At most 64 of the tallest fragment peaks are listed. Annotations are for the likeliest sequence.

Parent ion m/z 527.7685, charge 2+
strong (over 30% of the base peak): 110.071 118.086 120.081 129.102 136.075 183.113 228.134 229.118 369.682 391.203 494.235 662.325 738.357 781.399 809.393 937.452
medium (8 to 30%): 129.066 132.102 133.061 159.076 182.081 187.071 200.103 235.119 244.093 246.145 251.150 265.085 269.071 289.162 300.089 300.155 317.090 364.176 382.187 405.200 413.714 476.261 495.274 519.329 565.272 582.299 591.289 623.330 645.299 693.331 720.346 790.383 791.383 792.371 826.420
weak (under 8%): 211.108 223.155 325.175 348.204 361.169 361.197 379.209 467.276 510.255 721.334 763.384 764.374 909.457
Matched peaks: 118.086 y1, 246.145 y2, 382.187 b3, 495.274 b4, 623.330 b5, 738.357 b6, 369.682 b6^2, 809.393 b7, 405.200 b7^2, 937.452 b8, 228.134 y2-H2O, 229.118 y2-NH3, 300.155 y3-NH3, 364.176 b3-H2O, 720.346 b6-H2O, 721.334 b6-NH3, 361.169 b6-NH3^2, 791.383 b7-H2O, 792.371 b7-NH3, 467.276 a4, 781.399 a7, 909.457 a8, 159.076 internal DA-CO, 187.071 internal DA, 200.103 internal AQ, 223.155 internal HL-CO, 235.119 internal PH, 244.093 internal QD, 251.150 internal HL, 348.204 internal PHL, 379.209 internal HLQ, 476.261 internal PHLQ, 494.235 internal HLQD, 591.289 internal PHLQD, 662.325 internal PHLQDA, 110.071 Imm-H, 120.081 Imm-F
What it could be: {"FPHLQDAQV": "secure"}
Mods: none | Bond coverage: 6 of 8 | From protein: Exportin-1 (XPO1, O14980) | Taxon: Homo sapiens

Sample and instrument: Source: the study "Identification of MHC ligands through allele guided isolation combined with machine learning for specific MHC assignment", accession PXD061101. Species sampled: Homo sapiens. Experimental condition: strain: LP-1; material: cell line MHC class I immunopeptides; extract: sequential acetonitrile elution (mix). Digestion enzyme: none used. Data were collected with HCD fragmentation on Q Exactive.